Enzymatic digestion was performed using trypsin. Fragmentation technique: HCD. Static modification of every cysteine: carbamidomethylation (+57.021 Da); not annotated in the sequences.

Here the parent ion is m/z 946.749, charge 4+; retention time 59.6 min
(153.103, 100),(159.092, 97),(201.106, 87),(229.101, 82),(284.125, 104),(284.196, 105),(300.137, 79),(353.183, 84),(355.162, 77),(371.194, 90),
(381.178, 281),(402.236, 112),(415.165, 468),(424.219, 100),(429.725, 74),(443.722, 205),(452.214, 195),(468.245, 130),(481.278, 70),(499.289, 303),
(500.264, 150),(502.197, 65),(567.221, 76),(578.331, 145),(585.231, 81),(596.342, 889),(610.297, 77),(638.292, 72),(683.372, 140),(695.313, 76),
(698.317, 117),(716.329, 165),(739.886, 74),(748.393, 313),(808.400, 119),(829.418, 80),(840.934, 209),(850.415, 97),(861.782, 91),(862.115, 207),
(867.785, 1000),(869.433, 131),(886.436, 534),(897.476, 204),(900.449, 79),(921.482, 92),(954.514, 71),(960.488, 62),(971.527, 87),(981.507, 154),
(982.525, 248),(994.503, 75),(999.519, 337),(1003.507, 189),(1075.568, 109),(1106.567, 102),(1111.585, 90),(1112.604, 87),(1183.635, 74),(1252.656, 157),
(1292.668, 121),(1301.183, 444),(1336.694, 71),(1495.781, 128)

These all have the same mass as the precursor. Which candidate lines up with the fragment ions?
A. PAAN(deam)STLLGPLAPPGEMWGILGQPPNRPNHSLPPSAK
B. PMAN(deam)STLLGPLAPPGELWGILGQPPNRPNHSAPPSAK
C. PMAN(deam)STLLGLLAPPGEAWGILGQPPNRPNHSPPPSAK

PMAN(deam)STLLGLLAPPGEAWGILGQPPNRPNHSPPPSAK, candidate C. Count the b and y ions that match: 4 for A, 11 for B and 24 for C.

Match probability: 99%
Peak labels: 159.09 = immonium W; 201.11 = a2; 229.10 = b2; 284.13 = internal PGE; 284.20 = internal LLG; 300.14 = b3; 353.18 = internal PPSA; 355.16 = internal PGEA; 381.18 = internal PPGE; 402.24 = y4; 415.17 = b4; 452.21 = internal PPGEA; 481.28 = y5-18; 499.29 = y5; 502.20 = b5; 578.33 = y6-18; 585.23 = b6-18; 596.34 = y6; 638.29 = internal PPGEAW; 683.37 = y7; 698.32 = b7-18; 716.33 = b7; 739.89 = y14-17^2; 748.39 = y14^2; 829.42 = b8; 840.93 = y16^2; 867.79 = y25^3; 886.44 = b9; 897.48 = y17^2; 971.53 = a10; 981.51 = b10-18; 982.53 = y19^2; 999.52 = b10; 1075.57 = y20^2; 1112.60 = b11; 1183.64 = b12; 1252.66 = y24^2; 1292.67 = y25-17^2; 1301.18 = y25^2; 1336.69 = y26^2; 1495.78 = y14